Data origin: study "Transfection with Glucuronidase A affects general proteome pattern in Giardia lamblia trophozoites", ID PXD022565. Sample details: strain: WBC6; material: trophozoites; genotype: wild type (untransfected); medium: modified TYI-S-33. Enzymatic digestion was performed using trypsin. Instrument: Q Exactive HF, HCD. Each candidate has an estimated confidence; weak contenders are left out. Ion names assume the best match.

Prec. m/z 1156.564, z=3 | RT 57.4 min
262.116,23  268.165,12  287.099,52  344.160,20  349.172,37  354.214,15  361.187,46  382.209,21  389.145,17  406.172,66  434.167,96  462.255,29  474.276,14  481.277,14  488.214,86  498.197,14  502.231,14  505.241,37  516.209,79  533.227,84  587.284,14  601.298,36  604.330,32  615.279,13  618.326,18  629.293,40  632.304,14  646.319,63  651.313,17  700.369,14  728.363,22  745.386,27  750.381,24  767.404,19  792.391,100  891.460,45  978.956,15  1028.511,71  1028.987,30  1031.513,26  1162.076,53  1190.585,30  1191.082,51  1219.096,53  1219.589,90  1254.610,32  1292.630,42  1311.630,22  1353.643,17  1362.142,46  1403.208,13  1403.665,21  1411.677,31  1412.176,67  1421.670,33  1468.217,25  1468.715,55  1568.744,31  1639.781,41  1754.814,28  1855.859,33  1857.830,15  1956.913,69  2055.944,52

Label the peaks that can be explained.
349.172: y3 +SDK
462.255: y4 +L
604.330: y6 +AA
792.391: y8 +GM
891.460: y9 +V
1028.511: y10 +H
1292.630: y12 +TY
1421.670: y13 +E
1568.744: y14 +F
1639.781: y15 +A
1754.814: y16 +D
1855.859: y17 +T
1956.913: y18 +T
978.956: y18++
2055.944: y19 +V
1162.076: y22++ +PGI
1190.585: y23++ +G
1219.096: y24++ +G
1254.610: y25++ +A
1311.630: y26++ +N
1362.142: y27++ +T
1411.677: y28++ +V
287.099: b3 +GDN
434.167: b4 +F
533.227: b5 +V
646.319: b6 +I
745.386: b7 +V
1031.513: b10 +TNA
1468.217: b29++
587.284: y11-H2O++
1403.665: y13-H2O
1353.643: y27-NH3++
516.209: b5-NH3
629.293: b6-NH3
728.363: b7-NH3
406.172: a4
505.241: a5
618.326: a6
268.165: internal PGI
361.187: internal NFV
1191.082: y23++ iso1
1219.589: y24++ iso1
1412.176: y28++ iso1
1468.715: b29++ iso1

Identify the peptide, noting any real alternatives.
GDNFVIVTNAGGPGIVTTDAFETYHVGMAALSDK
Estimated confidence: 99%
Close rivals: none